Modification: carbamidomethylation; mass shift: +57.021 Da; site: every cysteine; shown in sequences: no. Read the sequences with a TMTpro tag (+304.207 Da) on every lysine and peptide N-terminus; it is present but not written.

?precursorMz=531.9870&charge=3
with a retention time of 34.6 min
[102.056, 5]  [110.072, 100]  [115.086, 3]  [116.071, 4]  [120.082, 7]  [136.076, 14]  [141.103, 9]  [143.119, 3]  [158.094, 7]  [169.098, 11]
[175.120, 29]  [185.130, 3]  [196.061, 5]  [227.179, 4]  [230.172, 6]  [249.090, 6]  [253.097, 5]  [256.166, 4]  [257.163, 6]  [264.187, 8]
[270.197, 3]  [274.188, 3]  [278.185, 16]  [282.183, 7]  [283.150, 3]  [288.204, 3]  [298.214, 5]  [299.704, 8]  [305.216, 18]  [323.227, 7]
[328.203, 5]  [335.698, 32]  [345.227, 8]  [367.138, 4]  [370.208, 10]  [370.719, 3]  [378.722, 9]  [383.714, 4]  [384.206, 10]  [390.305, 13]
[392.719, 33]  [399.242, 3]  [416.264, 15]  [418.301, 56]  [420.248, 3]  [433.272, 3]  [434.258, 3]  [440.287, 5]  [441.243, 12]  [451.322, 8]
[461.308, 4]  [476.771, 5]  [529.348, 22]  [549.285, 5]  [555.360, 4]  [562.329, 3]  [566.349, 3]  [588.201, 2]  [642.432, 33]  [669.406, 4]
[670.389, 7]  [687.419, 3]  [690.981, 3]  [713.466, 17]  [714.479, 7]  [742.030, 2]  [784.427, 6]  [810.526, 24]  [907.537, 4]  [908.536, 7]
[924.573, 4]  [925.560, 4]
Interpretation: LHDNPALLAAVR (confidence 99%)
PTMs: only the fixed ones; Monoisotopic mass: 1592.9323 Da; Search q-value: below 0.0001; Protein: Cryptochrome-2 (Cry2, Q9R194); Precursor neutral mass: 1592.939 Da
Labelled peaks: 110.072 [Imm-H]; 141.103 [int. PA-CO]; 158.094 [y(1)-NH3]; 169.098 [int. PA]; 175.120 [y(1)]; 185.130 [int. AL]; 253.097 [int. HD]; 256.166 [int. LAA]; 257.163 [y(2)-NH3]; 274.188 [y(2)]; 278.185 [b(2)(2+)]; 282.183 [int. PAL]; 298.214 [int. ALL]; 305.216 [tag ion]; 328.203 [y(3)-NH3]; 335.698 [b(3)(2+)]; 345.227 [y(3)]; 367.138 [int. HDN]; 383.714 [b(4)-H2O(2+)]; 384.206 [b(4)-NH3(2+)]; 390.305 [a(1)]; 392.719 [b(4)(2+)]; 399.242 [y(4)-NH3]; 416.264 [y(4)]; 418.301 [b(1)]; 441.243 [b(5)(2+)]; 476.771 [b(6)(2+)]; 529.348 [y(5)]; 555.360 [b(2)]; 642.432 [y(6)]; 670.389 [b(3)]; 713.466 [y(7)]; 784.427 [b(4)]; 810.526 [y(8)]; 907.537 [y(9)-NH3]; 924.573 [y(9)]

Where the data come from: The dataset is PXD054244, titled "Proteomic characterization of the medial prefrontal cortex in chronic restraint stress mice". The sample comes from Mus musculus. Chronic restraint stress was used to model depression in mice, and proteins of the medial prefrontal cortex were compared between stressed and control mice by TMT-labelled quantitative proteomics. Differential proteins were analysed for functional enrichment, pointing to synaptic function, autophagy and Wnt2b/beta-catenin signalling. Conditions of this sample: material: medial prefrontal cortex. Peptides were produced with trypsin as the protease. Source instrument: Orbitrap Fusion Lumos.